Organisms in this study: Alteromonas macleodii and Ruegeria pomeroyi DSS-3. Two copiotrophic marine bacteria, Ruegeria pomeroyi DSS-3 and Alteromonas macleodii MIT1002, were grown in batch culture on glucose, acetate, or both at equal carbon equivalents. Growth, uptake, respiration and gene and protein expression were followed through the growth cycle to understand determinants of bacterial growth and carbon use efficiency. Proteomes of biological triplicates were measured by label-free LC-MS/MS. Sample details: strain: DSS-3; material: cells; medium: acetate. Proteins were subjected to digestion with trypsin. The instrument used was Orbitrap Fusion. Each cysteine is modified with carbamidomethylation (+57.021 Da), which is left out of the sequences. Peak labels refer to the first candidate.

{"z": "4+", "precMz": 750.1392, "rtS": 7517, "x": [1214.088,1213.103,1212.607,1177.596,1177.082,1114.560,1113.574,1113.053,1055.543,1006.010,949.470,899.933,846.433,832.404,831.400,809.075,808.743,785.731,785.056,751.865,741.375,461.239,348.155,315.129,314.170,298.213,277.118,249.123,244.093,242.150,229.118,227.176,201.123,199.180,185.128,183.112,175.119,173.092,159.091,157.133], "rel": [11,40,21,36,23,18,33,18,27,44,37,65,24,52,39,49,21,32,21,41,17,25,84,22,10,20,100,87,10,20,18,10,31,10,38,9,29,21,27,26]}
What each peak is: b2 277.118, a2 249.123, b3 348.155, y16 2+ 899.933, y7 832.404, y23 3+ M+1 809.075, y18 2+ 1006.010, y23 2+ M+1 1213.103, y15 2+ 831.400, internal-AL 185.128, y17 2+ 949.470, internal-LD-CO 201.123, y1 175.119, y19 2+ 1055.543, internal-AL-CO 157.133, b4 461.239, y24 3+ 846.433, y22 2+ 1177.082, internal-AGAD 315.129, y22 3+ 785.056, y23 2+ 1212.607, y23 3+ 808.743, internal-LAG 242.150, internal-ALL 298.213, y20 2+ 1113.053, internal-LD 229.118, internal-GAD 244.093, internal-LL-CO 199.180, internal-LL 227.176, internal-EAL 314.170
Putative peptide: FEALLAGADVLVHGYRPGALDALCSPER
Posterior probability: 0.90
Modifications: only the fixed ones
Precursor error: +3.3 ppm
Share of listed intensity explained: 81%
Cleavages seen: 13 of 27
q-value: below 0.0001
Protein match: CaiB/BaiF family protein (SPO0264, Q5LX44)
Organism: Ruegeria pomeroyi
Neutral mass: 2996.528 Da